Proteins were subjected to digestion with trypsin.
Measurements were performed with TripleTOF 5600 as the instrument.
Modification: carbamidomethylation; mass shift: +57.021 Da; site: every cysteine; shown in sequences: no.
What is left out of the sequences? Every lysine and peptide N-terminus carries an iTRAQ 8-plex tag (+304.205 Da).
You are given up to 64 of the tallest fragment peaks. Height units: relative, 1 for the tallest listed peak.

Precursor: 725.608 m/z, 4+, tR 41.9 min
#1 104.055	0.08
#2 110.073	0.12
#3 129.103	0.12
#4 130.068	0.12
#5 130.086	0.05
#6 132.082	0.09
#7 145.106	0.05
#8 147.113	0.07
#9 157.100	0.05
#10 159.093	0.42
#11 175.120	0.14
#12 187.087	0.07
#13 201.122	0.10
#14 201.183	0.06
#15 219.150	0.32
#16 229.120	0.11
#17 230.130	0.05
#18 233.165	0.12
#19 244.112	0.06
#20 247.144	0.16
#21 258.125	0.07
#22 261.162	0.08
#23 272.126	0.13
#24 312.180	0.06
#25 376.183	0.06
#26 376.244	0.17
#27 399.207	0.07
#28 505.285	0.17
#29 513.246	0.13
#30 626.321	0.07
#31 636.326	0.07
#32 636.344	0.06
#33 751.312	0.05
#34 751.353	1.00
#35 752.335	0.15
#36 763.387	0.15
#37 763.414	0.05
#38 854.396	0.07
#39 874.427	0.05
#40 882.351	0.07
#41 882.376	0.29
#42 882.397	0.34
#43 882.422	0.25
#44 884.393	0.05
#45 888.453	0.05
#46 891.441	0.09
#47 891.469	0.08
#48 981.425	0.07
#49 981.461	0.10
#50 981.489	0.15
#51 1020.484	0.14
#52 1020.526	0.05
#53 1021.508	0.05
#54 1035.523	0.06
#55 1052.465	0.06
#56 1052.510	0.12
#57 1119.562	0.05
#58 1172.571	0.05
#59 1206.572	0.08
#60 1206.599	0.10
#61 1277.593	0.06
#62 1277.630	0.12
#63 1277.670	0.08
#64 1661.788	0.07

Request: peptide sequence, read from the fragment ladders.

From precursor m/z 725.608 and charge 4+, the neutral mass comes to 2898.403 Da.

The y ladder begins at 19.018 (water plus a proton) and is read from the C-terminus:
y1 175.120: +156.102 = R
y2 312.180: +137.060 = H
y3 399.207: +87.027 = S
y4 513.246: +114.039 = N
y5 626.321: +113.075 = L/I
y6 763.387: +137.066 = H
y7 891.441: +128.054 = Q
y8 1020.484: +129.043 = E
y9 1119.562: +99.078 = V
y10 1206.599: +87.037 = S
y11 1277.630: +71.031 = A
MH+ exceeds the last y ion by 1621.78, corresponding to a stretch that the mass alone does not identify

b ladder from the N-terminus, baseline proton = 1.007:
b1 376.244: +375.237 = A with the terminal +304.21
b2 505.285: +129.041 = E
b3 636.326: +131.041 = M
b4 751.353: +115.027 = D
b5 882.397: +131.044 = M
b6 981.461: +99.064 = V
b7 1052.510: +71.049 = A

Across the two ladders, b 1052.510 to the complement of y 1277.630: 570.28 = a stretch that the mass alone does not identify

Combined: AEMDMVA[570.28]ASVEQHLNSHR. These steps give only the mass of each gap. L = Leu or Ile.

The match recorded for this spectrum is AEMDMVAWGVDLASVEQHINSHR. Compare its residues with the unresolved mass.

The gap of 570.28 is WGVDL, calculated 570.280.
Whole peptide: calculated 2898.406 Da, measured 2898.403.

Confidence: secure, 99%
What each peak is:
104.055  immonium M
110.073  immonium H
159.093  immonium W
175.120  y1
312.180  y2
376.244  b1
399.207  y3
505.285  b2
513.246  y4
626.321  y5
636.326  b3
751.353  b4
763.387  y6
854.396  a5
874.427  y7-NH3
882.397  b5
891.441  y7
981.461  b6
1020.484  y8
1052.510  b7
1119.562  y9
1206.599  y10
1277.593  b9-H2O
1277.630  y11